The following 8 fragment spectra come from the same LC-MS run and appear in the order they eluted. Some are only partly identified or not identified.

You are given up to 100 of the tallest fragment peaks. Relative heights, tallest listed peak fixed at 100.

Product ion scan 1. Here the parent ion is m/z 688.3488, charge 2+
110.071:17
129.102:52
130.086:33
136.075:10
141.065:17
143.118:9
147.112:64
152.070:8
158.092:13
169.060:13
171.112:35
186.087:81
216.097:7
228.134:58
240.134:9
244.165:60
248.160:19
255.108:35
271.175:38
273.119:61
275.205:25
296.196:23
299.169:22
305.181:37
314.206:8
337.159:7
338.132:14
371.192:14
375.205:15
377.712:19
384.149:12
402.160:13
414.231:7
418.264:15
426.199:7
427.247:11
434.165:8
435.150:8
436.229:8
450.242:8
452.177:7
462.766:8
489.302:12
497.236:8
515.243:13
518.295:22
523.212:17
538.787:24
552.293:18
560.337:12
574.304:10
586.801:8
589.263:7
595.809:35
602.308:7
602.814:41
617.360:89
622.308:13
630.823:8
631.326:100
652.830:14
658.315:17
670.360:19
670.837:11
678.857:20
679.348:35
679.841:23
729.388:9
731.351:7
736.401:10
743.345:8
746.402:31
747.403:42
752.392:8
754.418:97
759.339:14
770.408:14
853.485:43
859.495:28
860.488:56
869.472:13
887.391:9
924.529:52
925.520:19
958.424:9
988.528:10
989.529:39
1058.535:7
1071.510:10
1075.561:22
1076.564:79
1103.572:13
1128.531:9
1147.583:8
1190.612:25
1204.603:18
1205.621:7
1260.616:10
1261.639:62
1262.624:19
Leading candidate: no peptide assigned

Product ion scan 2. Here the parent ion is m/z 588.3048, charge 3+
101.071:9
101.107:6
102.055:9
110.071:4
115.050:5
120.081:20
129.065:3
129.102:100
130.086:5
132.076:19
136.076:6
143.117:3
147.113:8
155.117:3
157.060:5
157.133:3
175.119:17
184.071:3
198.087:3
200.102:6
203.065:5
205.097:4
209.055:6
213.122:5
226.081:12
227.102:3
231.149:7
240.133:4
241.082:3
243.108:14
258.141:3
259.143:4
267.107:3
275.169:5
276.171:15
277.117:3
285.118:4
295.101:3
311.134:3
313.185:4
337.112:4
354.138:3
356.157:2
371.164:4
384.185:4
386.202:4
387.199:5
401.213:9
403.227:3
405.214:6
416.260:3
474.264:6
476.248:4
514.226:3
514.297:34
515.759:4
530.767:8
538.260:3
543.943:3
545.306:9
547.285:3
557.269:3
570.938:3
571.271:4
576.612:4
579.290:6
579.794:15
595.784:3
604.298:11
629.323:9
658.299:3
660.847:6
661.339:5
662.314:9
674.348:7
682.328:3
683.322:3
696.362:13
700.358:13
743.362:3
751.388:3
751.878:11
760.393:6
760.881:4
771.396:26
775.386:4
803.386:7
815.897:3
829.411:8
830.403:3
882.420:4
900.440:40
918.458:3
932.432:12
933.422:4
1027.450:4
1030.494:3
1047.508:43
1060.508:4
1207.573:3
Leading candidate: NQQALFKEEEAAQQK at M+1, 90%
Explained peaks: 129.102 y1-18, 120.081 immonium F, 243.108 b2, 696.362 y12(2+), 932.432 y8, 226.081 b2-17, 604.298 y10(2+), 751.878 y13-17(2+), 102.055 immonium E, 101.071 immonium Q, 545.306 y5, 147.113 y1, 530.767 y9(2+), 674.348 y6, 803.386 y7, 760.393 y13(2+), 405.214 internal FKE, 101.107 immonium K, 660.847 y11(2+), 474.264 y4, 387.199 internal FKE-18, 275.169 y2, 130.086 y1-17, 313.185 internal QAL, 371.164 b3, 386.202 y3-17, 1060.508 y9, 1207.573 y10, 354.138 b3-17, 258.141 y2-17, 751.388 y13-18(2+), 815.897 y14-17(2+), 538.260 b5-17, 403.227 y3, 595.784 y10-17(2+)

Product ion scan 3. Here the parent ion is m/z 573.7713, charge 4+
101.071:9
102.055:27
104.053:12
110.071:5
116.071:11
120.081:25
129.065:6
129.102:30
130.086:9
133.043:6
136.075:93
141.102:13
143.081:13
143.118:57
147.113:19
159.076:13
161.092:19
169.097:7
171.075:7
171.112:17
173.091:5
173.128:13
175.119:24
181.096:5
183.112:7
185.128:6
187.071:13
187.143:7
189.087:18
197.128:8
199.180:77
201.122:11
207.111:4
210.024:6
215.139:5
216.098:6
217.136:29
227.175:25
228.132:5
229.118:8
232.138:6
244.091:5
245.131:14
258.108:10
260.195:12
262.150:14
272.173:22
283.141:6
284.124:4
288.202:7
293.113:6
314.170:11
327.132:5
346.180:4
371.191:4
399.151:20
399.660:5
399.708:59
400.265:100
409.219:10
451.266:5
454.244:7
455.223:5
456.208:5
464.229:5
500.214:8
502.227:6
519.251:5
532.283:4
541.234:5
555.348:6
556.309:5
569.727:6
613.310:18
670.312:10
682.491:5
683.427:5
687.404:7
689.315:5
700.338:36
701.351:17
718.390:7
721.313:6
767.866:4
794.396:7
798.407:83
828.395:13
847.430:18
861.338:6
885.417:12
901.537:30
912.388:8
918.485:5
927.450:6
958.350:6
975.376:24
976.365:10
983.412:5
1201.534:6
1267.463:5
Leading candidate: LLDAAC(cam)AKDENYEPADDPRK at M+1, 90%
Explained peaks: 400.265 y3, 136.075 immonium Y, 798.407 y7, 199.180 a2, 399.708 y7(2+), 129.102 y1-18, 102.055 immonium E, 227.175 b2, 399.151 internal PADD, 147.113 y1, 701.351 y6, 258.108 internal DAA, 130.086 y1-17, 927.450 y8, 133.043 immonium C(cam), 455.223 y8-18(2+), 464.229 y8(2+), 284.124 internal PAD, 371.191 internal LDAA

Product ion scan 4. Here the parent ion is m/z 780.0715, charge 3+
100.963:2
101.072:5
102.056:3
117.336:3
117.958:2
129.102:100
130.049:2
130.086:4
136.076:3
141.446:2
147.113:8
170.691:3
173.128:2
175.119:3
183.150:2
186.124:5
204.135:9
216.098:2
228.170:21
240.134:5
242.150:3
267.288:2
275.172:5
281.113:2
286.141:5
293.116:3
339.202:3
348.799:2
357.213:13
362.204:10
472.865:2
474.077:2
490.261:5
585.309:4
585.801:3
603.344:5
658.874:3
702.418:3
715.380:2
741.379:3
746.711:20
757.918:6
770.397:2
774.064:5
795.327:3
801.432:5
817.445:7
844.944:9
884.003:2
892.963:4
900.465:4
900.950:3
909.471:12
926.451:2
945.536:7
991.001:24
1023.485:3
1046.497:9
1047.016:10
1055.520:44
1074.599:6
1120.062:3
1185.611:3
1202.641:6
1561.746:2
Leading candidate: VKEYESSAQLQEKDVIQSAGK at M+1, 99%
Explained peaks: 129.102 y1-18, 1055.520 y19(2+), 991.001 y18(2+), 228.170 b2, 746.711 y20(3+), 357.213 b3, 909.471 y17(2+), 1047.016 y19-17(2+), 362.204 y4, 844.944 y16(2+), 204.135 y2, 147.113 y1, 817.445 y8, 945.536 y9, 757.918 y14(2+), 1202.641 y11, 801.432 y15(2+), 603.344 y6, 275.172 y3, 186.124 y2-18, 774.064 precursor-17(3+), 490.261 y5, 101.072 immonium Q, 900.465 y17-18(2+), 130.086 y1-17, 1185.611 y11-17, 339.202 b3-18, 702.418 y7, 136.076 immonium Y, 900.950 y17-17(2+), 293.116 internal EY, 242.150 internal QL, 102.056 immonium E, 216.098 internal QS

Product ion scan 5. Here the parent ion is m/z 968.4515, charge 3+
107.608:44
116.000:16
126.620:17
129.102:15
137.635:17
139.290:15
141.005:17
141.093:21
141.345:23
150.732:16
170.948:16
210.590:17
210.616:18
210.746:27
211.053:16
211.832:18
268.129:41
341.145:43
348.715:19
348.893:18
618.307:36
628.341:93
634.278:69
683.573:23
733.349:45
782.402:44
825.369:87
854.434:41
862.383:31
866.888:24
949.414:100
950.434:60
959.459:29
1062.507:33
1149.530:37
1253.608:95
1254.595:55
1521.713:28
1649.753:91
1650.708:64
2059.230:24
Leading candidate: RTPATTPENPSTPSDSNSLSEVSNEER at M+1, 90%
Explained peaks: 949.414 y8, 1253.608 b12, 628.341 b6, 1649.753 y15, 825.369 y15(2+), 634.278 y5, 733.349 y6, 341.145 internal PEN, 854.434 b8, 1149.530 y10, 618.307 b12-18(2+), 1062.507 y9, 862.383 y7, 866.888 y16-18(2+)

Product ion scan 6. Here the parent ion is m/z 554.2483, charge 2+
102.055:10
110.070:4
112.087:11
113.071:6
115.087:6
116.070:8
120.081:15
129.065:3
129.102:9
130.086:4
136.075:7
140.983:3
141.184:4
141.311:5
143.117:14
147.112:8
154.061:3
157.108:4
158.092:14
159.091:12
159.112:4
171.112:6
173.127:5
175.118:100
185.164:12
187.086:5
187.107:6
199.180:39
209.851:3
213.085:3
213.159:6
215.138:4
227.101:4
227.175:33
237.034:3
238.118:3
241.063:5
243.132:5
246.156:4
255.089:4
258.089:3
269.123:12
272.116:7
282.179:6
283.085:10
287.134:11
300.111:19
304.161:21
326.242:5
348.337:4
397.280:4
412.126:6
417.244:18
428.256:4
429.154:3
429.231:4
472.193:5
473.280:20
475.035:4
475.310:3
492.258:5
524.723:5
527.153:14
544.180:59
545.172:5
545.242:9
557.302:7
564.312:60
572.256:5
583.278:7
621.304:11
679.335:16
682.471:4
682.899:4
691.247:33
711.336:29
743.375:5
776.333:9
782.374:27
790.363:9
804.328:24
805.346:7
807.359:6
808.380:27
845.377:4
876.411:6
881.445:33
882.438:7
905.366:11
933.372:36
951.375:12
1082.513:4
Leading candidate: C(pyrocam)REDFIER, 75%
Explained peaks: 175.118 y1, 564.312 y4, 544.180 b4, 933.372 b7, 691.247 b5, 808.380 y6, 804.328 b6, 304.161 y2, 300.111 b2, 417.244 y3, 679.335 y5, 120.081 immonium F, 158.092 y1-17, 527.153 b4-17, 287.134 y2-17, 112.087 immonium R-17, 283.085 b2-17, 102.055 immonium E, 790.363 y6-18, 545.242 precursor-18(2+), 776.333 a6, 272.116 a2, 412.126 b3-17, 243.132 internal IE, 157.108 y1-18, 215.138 internal IE-28, 429.154 b3

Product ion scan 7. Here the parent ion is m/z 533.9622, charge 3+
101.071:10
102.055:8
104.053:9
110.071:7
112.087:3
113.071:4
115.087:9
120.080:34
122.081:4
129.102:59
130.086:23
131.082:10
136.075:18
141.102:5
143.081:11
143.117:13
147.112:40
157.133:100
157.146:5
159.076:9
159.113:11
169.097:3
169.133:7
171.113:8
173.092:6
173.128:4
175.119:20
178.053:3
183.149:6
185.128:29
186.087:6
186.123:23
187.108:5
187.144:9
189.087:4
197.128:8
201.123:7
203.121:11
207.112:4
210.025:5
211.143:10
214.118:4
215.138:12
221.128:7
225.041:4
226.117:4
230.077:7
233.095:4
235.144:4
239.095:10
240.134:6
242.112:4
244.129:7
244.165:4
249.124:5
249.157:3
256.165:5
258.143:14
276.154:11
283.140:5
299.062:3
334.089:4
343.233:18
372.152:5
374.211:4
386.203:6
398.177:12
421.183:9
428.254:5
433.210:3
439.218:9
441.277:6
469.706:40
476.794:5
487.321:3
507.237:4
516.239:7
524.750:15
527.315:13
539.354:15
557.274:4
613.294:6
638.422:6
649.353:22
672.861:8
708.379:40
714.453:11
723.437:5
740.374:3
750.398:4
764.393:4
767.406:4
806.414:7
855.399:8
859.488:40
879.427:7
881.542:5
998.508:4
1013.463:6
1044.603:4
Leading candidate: AIAANDGKPLPLYQ(deam)K, 99%
Explained peaks: 157.133 a2, 129.102 y1-18, 147.112 y1, 708.379 y13(2+), 859.488 y7, 185.128 b2, 130.086 y1-17, 649.353 y5, 136.075 immonium Y, 258.143 y2-18, 276.154 y2, 439.218 y3, 672.861 y12(2+), 613.294 b7, 256.165 b3, 372.152 internal AAND, 1044.603 y9

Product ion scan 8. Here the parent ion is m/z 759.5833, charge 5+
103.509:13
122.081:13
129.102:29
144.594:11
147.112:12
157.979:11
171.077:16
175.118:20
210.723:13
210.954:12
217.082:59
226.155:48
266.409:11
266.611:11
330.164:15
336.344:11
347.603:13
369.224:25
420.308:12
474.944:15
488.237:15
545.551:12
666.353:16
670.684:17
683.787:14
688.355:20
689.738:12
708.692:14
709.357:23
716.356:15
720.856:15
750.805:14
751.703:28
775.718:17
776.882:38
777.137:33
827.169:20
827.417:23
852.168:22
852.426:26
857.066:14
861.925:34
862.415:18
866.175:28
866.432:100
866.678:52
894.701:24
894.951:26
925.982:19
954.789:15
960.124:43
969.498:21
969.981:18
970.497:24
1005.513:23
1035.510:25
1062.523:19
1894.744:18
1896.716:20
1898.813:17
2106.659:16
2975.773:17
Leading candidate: TDIGTSLPKPVDQDAEDASSDTEKRPVGSKPAEPPR at M+3, 90%
Explained peaks: 217.082 b2, 960.124 y27(3+), 751.703 y21(3+), 369.224 y3, 969.498 y18(2+), 175.118 y1, 688.355 b7, 1062.523 y20(2+), 925.982 y17(2+), 666.353 y6, 330.164 b3, 488.237 b5, 708.692 y20(3+)

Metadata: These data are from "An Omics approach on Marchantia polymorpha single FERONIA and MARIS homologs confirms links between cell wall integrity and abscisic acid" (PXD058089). The sample was sourced from Marchantia polymorpha. The sample: run type: fraction series; material: thallus with rhizoids; pooled conditions: Tak-1, Tak-2, Mpfer-1, Mpmri-1; extract: strong cation exchange fractionation; fraction: SCX fraction 7. The peptides result from digestion with trypsin. Mass spectrometer Q Exactive Plus, fragmentation HCD.